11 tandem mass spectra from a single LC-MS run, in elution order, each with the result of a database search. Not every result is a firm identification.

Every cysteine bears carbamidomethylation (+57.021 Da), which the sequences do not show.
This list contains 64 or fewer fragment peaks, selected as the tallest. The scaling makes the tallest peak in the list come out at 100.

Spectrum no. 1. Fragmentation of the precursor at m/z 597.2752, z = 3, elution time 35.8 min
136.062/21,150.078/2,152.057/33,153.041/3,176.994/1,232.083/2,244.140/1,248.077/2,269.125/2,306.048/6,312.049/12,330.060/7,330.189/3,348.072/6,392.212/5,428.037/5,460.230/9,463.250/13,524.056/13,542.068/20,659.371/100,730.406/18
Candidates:
- RSS[+79.9663]FSEGQTAPVASGTK, 70%
- RSSFS[+79.9663]EGQTAPVASGTK, 10%
- RS[+79.9663]SFSEGQTAPVASGTK, 10%
From protein: Run domain Beclin-1-interacting and cysteine-rich domain-containing protein (Rubcn, Q80U62)
Protein positions: 388-404
Marked peaks (best match):
ion	m/z
b2	244.140
y7++	330.189
y4	392.212
b4-H3PO4	460.230
y5	463.250
y7	659.371
y8	730.406

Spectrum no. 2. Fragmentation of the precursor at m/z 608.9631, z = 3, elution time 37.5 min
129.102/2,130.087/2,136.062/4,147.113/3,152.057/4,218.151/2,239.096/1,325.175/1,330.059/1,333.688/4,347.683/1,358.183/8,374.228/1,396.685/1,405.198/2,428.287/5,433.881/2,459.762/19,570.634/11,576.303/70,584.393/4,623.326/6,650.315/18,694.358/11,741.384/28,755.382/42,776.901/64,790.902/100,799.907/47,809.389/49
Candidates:
- SNRPVS[+79.9663]ADGNYRPLAK, 90%
- S[+79.9663]NRPVSADGNYRPLAK, 5%
Share of listed intensity explained: 67%
Backbone bonds with an ion: 7 of 15
From protein: Pericentriolar material 1 protein (Pcm1, Q9R0L6)
Protein positions: 952-967
Order not shown by the fragments: S1-R3, P4-D8, G9-N10, P13-L14
Marked peaks (best match):
ion	m/z
y1-H2O	129.102
y1-NH3	130.087
y1	147.113
y2	218.151
b7-H3PO4++	347.683
b3	358.183
y6++	374.228
b8-H3PO4++	405.198
y4	428.287
y8++	459.762
prec-H3PO4+++	576.303
y5	584.393
b6-H3PO4	623.326
b12-H3PO4++	650.315
b7-H3PO4	694.358
b14-H3PO4++	755.382
b15-H3PO4++	790.902
b8-H3PO4	809.389

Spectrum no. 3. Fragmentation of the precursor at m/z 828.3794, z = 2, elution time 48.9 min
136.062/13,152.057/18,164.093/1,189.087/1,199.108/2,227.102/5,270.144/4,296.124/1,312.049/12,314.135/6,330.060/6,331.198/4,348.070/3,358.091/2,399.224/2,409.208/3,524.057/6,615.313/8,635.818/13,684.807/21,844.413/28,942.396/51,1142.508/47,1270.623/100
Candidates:
- TSVPESIASAGTGS[+79.9663]PSK, 75%
- TSVPESIASAGT[+79.9663]GSPSK, 10%
- other, 15%
From protein: LIM and calponin homology domains-containing protein 1 (Limch1, Q3UH68)
Protein positions: 510-526
Marked peaks (best match):
ion	m/z
b2	189.087
PE-CO internal	199.108
PE internal	227.102
b3-H2O	270.144
PES-H2O internal	296.124
PES internal	314.135
y3	331.198
y7-H3PO4	615.313
y14-H3PO4++	635.818
y14++	684.807
y10-H3PO4	844.413
y10	942.396
y12	1142.508
y14-H3PO4	1270.623

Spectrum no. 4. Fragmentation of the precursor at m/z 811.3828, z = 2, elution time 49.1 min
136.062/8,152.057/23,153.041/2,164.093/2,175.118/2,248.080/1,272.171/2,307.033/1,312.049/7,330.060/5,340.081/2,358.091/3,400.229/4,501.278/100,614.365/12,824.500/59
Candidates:
- AASQGSES[+79.9663]PLLPTQR, 60%
- AASQGS[+79.9663]ESPLLPTQR, 25%
- other, 15%
From protein: SH3 and PX domain-containing protein 2A (Sh3pxd2a, O89032)
Protein positions: 1027-1041
Marked peaks (best match):
ion	m/z
y1	175.118
y4	501.278
y5	614.365
y7	824.500

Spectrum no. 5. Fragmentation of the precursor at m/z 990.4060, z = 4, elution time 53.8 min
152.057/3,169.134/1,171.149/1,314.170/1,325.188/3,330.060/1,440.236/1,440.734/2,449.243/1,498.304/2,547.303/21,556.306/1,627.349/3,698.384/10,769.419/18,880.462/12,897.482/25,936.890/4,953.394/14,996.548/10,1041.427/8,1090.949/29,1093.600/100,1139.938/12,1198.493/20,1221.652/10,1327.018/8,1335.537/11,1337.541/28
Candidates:
- ENPCSDKTPEEHGLYDGS[+79.9663]TDEES[+79.9663]GAPVQAAETLHK, 15%
- ENPCSDKT[+79.9663]PEEHGLYDGS[+79.9663]TDEESGAPVQAAETLHK, 10%
- ENPCSDKT[+79.9663]PEEHGLYDGSTDEES[+79.9663]GAPVQAAETLHK, 10%
- ENPCSDKTPEEHGLYDGST[+79.9663]DEES[+79.9663]GAPVQAAETLHK, 10%
- other, 55%
Marked peaks (best match):
ion	m/z
PVQ internal	325.188
y8-H2O++	440.236
y8-NH3++	440.734
y8++	449.243
y4	498.304
y10++	547.303
y5	627.349
y6	698.384
y7	769.419
y8	897.482
b16++	936.890
y9	996.548
y10	1093.600
y12	1221.652

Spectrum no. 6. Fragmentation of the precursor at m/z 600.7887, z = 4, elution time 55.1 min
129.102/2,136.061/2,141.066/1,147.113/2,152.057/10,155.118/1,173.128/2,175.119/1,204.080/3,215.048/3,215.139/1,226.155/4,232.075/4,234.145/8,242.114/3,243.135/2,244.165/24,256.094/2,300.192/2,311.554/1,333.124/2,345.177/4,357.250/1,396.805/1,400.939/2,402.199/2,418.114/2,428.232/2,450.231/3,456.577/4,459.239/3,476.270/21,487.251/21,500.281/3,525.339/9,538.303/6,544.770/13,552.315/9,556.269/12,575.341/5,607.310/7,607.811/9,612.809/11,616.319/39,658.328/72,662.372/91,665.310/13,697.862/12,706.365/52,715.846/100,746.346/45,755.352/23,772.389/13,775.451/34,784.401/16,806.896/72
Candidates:
- GRLPNNS[+79.9663]SRPST[+79.9663]PTISVLESK, 25%
- GRLPNNSS[+79.9663]RPST[+79.9663]PTISVLESK, 20%
- GRLPNNSSRPS[+79.9663]T[+79.9663]PTISVLESK, 15%
- GRLPNNS[+79.9663]SRPS[+79.9663]TPTISVLESK, 10%
- other, 30%
Marked peaks (best match):
ion	m/z
y1-H2O	129.102
y1	147.113
y2	234.145
ISV internal	300.192
y3-H2O	345.177
y4-NH3	459.239
y4	476.270
b5	538.303
y5	575.341
y6	662.372
b12-H3PO4++	665.310
y7	775.451

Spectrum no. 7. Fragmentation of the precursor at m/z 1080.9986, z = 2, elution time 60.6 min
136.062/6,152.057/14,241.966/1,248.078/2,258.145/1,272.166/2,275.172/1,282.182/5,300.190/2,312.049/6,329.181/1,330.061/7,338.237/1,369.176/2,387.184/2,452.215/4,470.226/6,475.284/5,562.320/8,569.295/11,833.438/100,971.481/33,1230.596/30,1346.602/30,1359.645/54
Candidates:
- VSIASEVESTASS[+79.9663]PSSSSLQK, 60%
- VSIASEVESTAS[+79.9663]SPSSSSLQK, 10%
- VSIASEVES[+79.9663]TASSPSSSSLQK, 5%
- VSIASEVEST[+79.9663]ASSPSSSSLQK, 5%
- other, 20%
From protein: Copper-transporting ATPase 1 (Atp7a, Q64430)
Protein positions: 345-365
Marked peaks (best match):
ion	m/z
y2-NH3	258.145
y2	275.172
b3-H2O	282.182
b3	300.190
SLQ internal	329.181
y4	475.284
y5	562.320
b6-H2O	569.295
y8	833.438
b13-H3PO4	1230.596
y13	1346.602

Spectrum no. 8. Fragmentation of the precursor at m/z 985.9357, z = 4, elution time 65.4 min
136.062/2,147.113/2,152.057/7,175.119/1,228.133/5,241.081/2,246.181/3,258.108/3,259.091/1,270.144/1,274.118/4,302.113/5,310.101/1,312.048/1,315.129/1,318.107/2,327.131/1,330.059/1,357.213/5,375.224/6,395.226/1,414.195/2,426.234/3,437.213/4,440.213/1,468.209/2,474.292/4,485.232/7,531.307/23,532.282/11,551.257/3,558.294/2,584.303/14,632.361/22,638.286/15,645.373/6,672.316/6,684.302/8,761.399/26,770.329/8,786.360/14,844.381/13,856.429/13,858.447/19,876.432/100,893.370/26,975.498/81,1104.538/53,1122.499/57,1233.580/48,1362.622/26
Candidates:
- VQGEAVSNIQENTQTPT[+79.9663]VQEESEEEEVDETGVEVK, 35%
- VQGEAVSNIQENTQTPTVQEES[+79.9663]EEEEVDETGVEVK, 35%
- VQGEAVSNIQENTQT[+79.9663]PTVQEESEEEEVDETGVEVK, 20%
- VQGEAVS[+79.9663]NIQENTQTPTVQEESEEEEVDETGVEVK, 5%
From protein: Nascent polypeptide-associated complex subunit alpha (Naca, Q60817)
Protein positions: 145-179
Marked peaks (best match):
ion	m/z
y1	147.113
b2	228.133
EE-H2O internal	241.081
y2	246.181
QE internal	258.108
EE internal	259.091
QGE internal	315.129
y3-H2O	357.213
y3	375.224
b4	414.195
b5-NH3	468.209
y4	474.292
b5	485.232
y5	531.307
b6	584.303
y6	632.361
y7	761.399
y8	876.432
y9	975.498
y10	1104.538
y20-H3PO4++	1122.499
y11	1233.580
y12	1362.622

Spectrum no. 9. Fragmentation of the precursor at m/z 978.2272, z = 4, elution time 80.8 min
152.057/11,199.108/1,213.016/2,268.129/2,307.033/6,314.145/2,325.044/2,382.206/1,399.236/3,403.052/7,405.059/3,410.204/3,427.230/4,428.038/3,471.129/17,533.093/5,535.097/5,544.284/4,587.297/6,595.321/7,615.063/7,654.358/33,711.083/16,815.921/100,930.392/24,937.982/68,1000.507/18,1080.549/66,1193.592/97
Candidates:
- AGQGIPAPPEAS[+79.9663]PTAVPEPSTPFPPVLASGMSHPPPTSR, 50%
- AGQGIPAPPEASPT[+79.9663]AVPEPSTPFPPVLASGMSHPPPTSR, 5%
- other, 45%
Marked peaks (best match):
ion	m/z
PT internal	199.108
b4	314.145
a5	399.236
b5-NH3	410.204
b5	427.230
y16+++	544.284
b7	595.321
y6	654.358
y16++	815.921
y18++	937.982
y21++	1080.549
y23++	1193.592

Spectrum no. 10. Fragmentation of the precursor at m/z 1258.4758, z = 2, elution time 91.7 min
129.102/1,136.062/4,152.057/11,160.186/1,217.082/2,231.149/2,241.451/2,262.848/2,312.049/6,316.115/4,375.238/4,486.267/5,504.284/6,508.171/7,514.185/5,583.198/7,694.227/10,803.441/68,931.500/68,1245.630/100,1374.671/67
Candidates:
- KFVEWLQNAEEES[+79.9663]ESEGEES[+79.9663], 45%
- KFVEWLQNAEEESES[+79.9663]EGEES[+79.9663], 30%
- KFVEWLQNAEEES[+79.9663]ES[+79.9663]EGEES, 15%
From protein: eIF5-mimic protein 1 (Bzw2, Q91VK1)
Protein positions: 400-419
Marked peaks (best match):
ion	m/z
y2-H3PO4	217.082
EGE internal	316.115
b3	375.238
b4-H2O	486.267
b4	504.284
b6	803.441
b7	931.500
b10	1245.630
b11	1374.671

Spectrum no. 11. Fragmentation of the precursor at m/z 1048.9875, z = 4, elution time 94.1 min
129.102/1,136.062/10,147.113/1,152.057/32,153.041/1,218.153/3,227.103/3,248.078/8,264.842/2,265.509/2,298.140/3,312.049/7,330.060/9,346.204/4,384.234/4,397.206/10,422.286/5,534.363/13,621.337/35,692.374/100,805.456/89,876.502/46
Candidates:
- KLPEPEEEIEEVEVSEEEGEDPALDS[+79.9663]LSQAIAFQQAK, 25%
- KLPEPEEEIEEVEVS[+79.9663]EEEGEDPALDSLSQAIAFQQAK, 20%
- KLPEPEEEIEEVEVSEEEGEDPALDSLS[+79.9663]QAIAFQQAK, 10%
- other, 45%
Marked peaks (best match):
ion	m/z
y1-H2O	129.102
y1	147.113
y2	218.153
PE internal	227.103
y3	346.204
DPAL internal	397.206
y5	621.337
y6	692.374
y7	805.456
y8	876.502

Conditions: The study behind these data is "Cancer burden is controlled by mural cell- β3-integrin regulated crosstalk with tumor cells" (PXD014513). The sample material stems from Mus musculus. Recorded for this sample: extract: TiO2 phosphopeptide enrichment. Protein digestion was performed with trypsin. MS/MS acquired on Q Exactive Plus.